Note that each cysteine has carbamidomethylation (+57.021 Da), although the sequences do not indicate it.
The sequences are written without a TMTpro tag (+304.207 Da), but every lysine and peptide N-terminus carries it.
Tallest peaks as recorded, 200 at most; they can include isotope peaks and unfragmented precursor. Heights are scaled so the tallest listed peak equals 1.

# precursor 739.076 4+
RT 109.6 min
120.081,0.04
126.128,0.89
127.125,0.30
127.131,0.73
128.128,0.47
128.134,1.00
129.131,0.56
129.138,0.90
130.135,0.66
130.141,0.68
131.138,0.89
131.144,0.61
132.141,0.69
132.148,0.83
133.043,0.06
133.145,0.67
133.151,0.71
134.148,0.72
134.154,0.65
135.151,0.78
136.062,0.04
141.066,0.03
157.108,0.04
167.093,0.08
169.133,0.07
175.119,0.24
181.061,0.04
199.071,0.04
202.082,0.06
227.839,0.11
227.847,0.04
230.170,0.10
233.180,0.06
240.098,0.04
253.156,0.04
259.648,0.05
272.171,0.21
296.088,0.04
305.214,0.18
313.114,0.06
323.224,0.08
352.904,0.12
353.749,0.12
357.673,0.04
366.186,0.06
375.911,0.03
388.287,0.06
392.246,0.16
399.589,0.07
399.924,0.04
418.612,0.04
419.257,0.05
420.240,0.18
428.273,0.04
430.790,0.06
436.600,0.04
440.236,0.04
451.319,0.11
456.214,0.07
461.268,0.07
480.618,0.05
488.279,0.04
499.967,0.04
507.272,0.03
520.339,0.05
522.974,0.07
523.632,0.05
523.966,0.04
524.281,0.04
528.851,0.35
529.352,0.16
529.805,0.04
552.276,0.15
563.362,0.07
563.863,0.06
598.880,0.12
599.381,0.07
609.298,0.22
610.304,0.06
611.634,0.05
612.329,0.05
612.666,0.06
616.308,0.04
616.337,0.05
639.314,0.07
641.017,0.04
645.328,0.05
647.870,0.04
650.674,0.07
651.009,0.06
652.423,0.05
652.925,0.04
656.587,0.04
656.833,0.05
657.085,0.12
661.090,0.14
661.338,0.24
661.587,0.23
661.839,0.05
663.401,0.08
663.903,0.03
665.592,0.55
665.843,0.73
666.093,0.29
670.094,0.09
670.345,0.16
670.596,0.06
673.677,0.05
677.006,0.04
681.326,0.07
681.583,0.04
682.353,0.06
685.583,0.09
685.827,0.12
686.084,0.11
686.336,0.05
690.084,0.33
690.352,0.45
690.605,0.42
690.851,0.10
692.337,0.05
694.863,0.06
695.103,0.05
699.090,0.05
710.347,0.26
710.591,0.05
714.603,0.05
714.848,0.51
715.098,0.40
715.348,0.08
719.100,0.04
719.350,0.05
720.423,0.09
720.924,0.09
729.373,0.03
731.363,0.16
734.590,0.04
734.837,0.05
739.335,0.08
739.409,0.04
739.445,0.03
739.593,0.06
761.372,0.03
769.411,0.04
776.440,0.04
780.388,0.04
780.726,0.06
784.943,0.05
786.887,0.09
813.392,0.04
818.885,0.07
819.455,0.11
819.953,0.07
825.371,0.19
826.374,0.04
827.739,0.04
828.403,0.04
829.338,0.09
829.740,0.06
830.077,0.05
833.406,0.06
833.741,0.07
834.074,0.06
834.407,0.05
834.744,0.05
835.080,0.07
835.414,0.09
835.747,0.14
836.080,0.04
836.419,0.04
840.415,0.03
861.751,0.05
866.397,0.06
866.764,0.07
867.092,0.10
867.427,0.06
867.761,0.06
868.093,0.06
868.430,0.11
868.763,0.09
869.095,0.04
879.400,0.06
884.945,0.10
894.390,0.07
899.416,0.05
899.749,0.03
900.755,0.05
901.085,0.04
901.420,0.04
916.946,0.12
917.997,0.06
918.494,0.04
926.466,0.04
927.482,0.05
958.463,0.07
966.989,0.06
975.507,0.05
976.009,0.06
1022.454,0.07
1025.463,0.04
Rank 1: SCGTDS(ph)QS(ph)ENEAS(ph)PVKRPR [very strong]
Modifications: phosphorylation on S6, phosphorylation on S8 and phosphorylation on S13; Monoisotopic mass: 2952.2736 Da; Matched intensity: 56%; From protein: AN1-type zinc finger protein 3 (ZFAND3, Q9H8U3)
Annotation:
  126.13 reporter ion
  127.13 reporter ion
  127.13 reporter ion
  128.13 reporter ion
  128.13 reporter ion
  129.13 reporter ion
  129.14 reporter ion
  130.14 reporter ion
  130.14 reporter ion
  131.14 reporter ion
  131.14 reporter ion
  132.14 reporter ion
  132.15 reporter ion
  133.04 imm C(cam)
  133.15 reporter ion
  133.15 reporter ion
  134.15 reporter ion
  134.15 reporter ion
  135.15 reporter ion
  157.11 y1-H2O
  175.12 y1
  272.17 y2
  305.21 intact tag
  352.90 y6(3+)
  392.25 b1
  428.27 y3
  430.79 y4(2+)
  520.34 y6-NH3(2+)
  524.28 a2
  528.85 y6(2+)
  529.35 y6(2+) isotope
  552.28 b2
  563.36 y7-H3PO4(2+)
  563.86 y7-H3PO4(2+) isotope
  598.88 y8-H3PO4(2+)
  599.38 y8-H3PO4(2+) isotope
  609.30 b3
  610.30 b3 isotope
  647.87 y8(2+)
  663.40 y9-H3PO4(2+)
  663.90 y9-H3PO4(2+) isotope
  682.35 a4
  692.34 b4-H2O
  710.35 b4
  720.42 y10-H3PO4(2+)
  720.92 y10-H3PO4(2+) isotope
  769.41 y10(2+)
  784.94 y11-H3PO4(2+)
  825.37 b5
  826.37 b5 isotope
  894.39 b6-H3PO4
  1022.45 b7-H3PO4

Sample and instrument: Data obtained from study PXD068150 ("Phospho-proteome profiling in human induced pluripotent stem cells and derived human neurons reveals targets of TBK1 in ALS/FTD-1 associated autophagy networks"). The sample under study is from Homo sapiens. The study identifies TBK1 phosphorylation targets linked to ALS/FTD by comparing isogenic induced pluripotent stem cell lines with different TBK1 genotypes, both as proliferating stem cells and as induced excitatory neurons. Samples were multiplexed with TMTpro 18-plex labels and analysed by phosphoproteomics normalised to protein abundance. The sample: method: TMTpro 18-plex, Orbitrap HCD MS2. Cleaved with trypsin. Fragmentation type: HCD.